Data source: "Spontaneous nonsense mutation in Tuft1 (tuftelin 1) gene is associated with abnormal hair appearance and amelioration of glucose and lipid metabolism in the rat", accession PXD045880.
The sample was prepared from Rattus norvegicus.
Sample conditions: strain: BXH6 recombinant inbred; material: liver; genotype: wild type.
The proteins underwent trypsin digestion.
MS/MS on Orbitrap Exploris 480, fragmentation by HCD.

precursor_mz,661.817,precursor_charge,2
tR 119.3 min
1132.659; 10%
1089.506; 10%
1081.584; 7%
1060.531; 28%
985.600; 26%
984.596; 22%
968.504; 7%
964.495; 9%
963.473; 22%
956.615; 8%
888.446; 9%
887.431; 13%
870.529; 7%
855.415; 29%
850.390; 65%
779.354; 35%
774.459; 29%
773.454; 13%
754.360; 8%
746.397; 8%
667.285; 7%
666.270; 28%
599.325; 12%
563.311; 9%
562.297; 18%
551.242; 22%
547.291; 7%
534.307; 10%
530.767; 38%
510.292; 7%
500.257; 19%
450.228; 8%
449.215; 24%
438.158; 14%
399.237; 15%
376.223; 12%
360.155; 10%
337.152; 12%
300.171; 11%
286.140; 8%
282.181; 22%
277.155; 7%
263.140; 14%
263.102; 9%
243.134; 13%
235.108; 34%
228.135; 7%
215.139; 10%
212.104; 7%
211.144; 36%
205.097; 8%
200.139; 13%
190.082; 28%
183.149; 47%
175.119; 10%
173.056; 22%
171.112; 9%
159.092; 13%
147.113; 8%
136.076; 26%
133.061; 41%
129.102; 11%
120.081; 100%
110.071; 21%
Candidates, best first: {"DFPLALDIGC[Methylthio]GR": 0.99}
Chemical formula: C57H91N15O17S2
Monoisotopic mass: 1321.6159 Da
Explained intensity: 39%
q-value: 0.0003
Protein: Arginine-hydroxylase NDUFAF5, mitochondrial (Ndufaf5, B2GV71)
Residues: 89-100
Neutral mass: 1321.619 Da
Residues the ladder does not order: D1-F2, G9-G11
Peak identities: 120.081 imm(F), 850.390 y8, 530.767 y10²⁺, 779.354 y7, 235.108 a2, 1060.531 y10, 666.270 y6, 551.242 y5, 963.473 y9, 282.181 internal-PLA, 438.158 y4, 175.119 y1, 360.155 b3, 263.102 b2, 286.140 internal-DIG, 510.292 internal-PLALD
Likely interfering peptide: RLDMELEMAFFVGPGNR (3+), giving 500.257 y5, 599.325 y6, 746.397 y7, 887.431 b7, 964.495 y9, 1089.506 b9